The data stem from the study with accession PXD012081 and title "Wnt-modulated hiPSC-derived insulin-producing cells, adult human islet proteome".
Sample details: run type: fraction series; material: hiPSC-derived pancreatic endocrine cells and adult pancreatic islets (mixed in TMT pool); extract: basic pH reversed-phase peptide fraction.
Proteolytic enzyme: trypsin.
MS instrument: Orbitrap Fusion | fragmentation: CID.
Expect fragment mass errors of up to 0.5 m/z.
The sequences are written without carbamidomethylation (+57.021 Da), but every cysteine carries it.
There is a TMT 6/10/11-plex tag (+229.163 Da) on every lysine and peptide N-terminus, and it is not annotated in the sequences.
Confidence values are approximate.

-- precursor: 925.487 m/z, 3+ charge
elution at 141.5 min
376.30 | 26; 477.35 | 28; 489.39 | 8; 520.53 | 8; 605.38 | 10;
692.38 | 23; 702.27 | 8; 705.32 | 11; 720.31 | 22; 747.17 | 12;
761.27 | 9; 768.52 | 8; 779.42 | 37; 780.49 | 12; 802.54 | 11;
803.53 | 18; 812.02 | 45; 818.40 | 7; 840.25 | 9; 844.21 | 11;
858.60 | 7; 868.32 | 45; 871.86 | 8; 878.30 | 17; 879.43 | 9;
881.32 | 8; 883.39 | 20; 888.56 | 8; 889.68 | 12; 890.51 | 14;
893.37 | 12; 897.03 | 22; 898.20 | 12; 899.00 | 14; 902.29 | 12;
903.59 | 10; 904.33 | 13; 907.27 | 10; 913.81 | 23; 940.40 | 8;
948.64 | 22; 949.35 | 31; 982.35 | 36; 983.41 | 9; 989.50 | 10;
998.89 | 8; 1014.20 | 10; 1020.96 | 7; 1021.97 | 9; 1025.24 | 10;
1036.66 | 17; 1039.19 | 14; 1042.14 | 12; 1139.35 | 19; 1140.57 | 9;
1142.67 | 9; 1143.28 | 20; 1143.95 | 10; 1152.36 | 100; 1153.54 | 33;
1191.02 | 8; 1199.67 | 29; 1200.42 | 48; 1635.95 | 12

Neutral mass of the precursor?
2773.439 Da = 3 × (m/z − 1.00728).

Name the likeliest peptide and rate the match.
* NYGGVYVGLPSEAVNM(+15.99)VSSQTK: 99%

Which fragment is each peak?
376.30 = y1, 477.35 = y2, 520.53 = b8^2, 605.38 = y3, 692.38 = y4, 702.27 = b5-18, 720.31 = b5, 761.27 = y5-18, 779.42 = y5, 780.49 = y5 iso1, 812.02 = y13^2, 818.40 = b14^2, 868.32 = y14^2, 878.30 = y6, 879.43 = y6 iso1, 883.39 = b6, 897.03 = y15^2, 949.35 = b16^2, 982.35 = b7, 983.41 = b7 iso1, 989.50 = b17-18^2, 998.89 = b17^2, 1025.24 = y7, 1042.14 = b18^2, 1139.35 = y8, 1152.36 = b9, 1153.54 = b9 iso1, 1191.02 = b21-18^2, 1200.42 = b21^2, 1635.95 = b14

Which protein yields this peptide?
Overexpressed in colon carcinoma 1 protein (OCC1, Q8TAD7), residues 37 to 58.

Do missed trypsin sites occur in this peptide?
It has none.

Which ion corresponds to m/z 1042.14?
At m/z 1042.14: b18^2, corresponding to the first 18 residues (NYGGVYVGLPSEAVNMVS), charge 2+.